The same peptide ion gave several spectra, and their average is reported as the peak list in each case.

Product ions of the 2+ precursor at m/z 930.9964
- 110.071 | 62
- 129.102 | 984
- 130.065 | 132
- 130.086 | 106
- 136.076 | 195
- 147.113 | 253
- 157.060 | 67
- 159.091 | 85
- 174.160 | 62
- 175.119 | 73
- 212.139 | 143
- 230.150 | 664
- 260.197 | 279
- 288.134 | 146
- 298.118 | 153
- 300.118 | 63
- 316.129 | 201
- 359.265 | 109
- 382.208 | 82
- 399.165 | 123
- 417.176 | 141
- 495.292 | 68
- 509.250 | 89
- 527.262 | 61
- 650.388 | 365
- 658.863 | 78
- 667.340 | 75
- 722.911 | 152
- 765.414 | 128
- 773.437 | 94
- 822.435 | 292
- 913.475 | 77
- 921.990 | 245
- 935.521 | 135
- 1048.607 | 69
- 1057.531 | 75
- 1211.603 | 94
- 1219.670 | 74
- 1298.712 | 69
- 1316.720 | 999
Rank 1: EWTKPGNLIGN(deam)GAYVLK [99%]
PTMs: deamidation on N11
Formula: C86H133N21O25
Calculated monoisotopic mass: 1859.9781 Da
Matched intensity: 89%
Backbone bonds with an ion: 12 of 16
Stretches of unproven order: E1-W2, G6-N7, G12-Y14
Matched peaks: {"y1-H2O": 129.10, "y1-NH3": 130.09, "immonium Y": 136.08, "y1": 147.11, "immonium W": 159.09, "TK-H2O internal": 212.14, "TK internal": 230.15, "y2": 260.20, "a2": 288.13, "b2-H2O": 298.12, "b2": 316.13, "y3": 359.27, "PGNL internal": 382.21, "b3-H2O": 399.17, "b3": 417.18, "PGNLI internal": 495.29, "b4-H2O": 527.26, "y6": 650.39, "y13^2": 658.86, "y14^2": 722.91, "y7": 765.41, "y15^2": 773.44, "y8": 822.44, "precursor-H2O^2": 921.99, "y9": 935.52, "y10": 1048.61, "b11": 1211.60, "y12": 1219.67, "y13": 1316.72}

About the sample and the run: Sample origin: Escherichia coli. Fragment ions were generated by HCD.